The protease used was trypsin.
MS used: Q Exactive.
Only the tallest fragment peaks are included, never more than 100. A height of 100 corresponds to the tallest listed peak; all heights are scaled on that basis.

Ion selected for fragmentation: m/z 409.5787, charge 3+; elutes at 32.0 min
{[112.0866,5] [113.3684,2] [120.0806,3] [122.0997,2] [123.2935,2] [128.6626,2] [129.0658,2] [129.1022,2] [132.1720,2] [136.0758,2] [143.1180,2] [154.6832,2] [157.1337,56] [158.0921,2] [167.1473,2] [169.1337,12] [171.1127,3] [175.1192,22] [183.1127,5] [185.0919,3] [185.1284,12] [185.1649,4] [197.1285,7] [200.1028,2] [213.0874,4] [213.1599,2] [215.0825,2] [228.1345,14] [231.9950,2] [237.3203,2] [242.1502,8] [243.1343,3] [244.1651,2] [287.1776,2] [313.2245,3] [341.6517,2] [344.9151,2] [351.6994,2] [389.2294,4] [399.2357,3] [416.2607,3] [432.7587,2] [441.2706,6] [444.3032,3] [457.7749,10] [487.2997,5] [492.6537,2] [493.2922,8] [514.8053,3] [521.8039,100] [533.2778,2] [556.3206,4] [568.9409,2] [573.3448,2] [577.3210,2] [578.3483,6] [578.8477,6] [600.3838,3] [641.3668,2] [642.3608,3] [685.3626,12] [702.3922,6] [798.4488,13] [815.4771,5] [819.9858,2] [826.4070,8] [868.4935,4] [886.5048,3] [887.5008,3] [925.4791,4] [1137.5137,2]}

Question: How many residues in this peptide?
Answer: Peptide length = 11 residues.

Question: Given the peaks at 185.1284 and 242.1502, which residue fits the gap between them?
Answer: The gap equals 57.0218 and corresponds to glycine (G), which has a residue mass of 57.0215.

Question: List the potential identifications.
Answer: ALGAVLEELRR - 99%

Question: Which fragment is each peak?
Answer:
m/z 112.0866: R-NH3 immonium
m/z 129.0658: internal-GA
m/z 143.1180: internal-LG-CO
m/z 157.1337: a(2)
m/z 158.0921: y(1)-NH3
m/z 171.1127: internal-LG
m/z 175.1192: y(1)
m/z 185.1284: b(2)
m/z 185.1649: internal-VL-CO
m/z 213.1599: internal-VL
m/z 228.1345: internal-GAV
m/z 242.1502: b(3)
m/z 243.1343: internal-LE
m/z 287.1776: y(4) 2+
m/z 351.6994: y(5) 2+
m/z 399.2357: y(6)-H2O 2+
m/z 444.3032: y(3)
m/z 457.7749: y(7) 2+
m/z 493.2922: y(8) 2+
m/z 521.8039: y(9) 2+
m/z 556.3206: y(4)-NH3
m/z 573.3448: y(4)
m/z 578.3483: y(10) 2+
m/z 578.8477: y(10) 2+ isotope
m/z 685.3626: y(5)-NH3
m/z 702.3922: y(5)
m/z 798.4488: y(6)-NH3
m/z 815.4771: y(6)

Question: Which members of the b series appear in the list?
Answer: b2 and b3.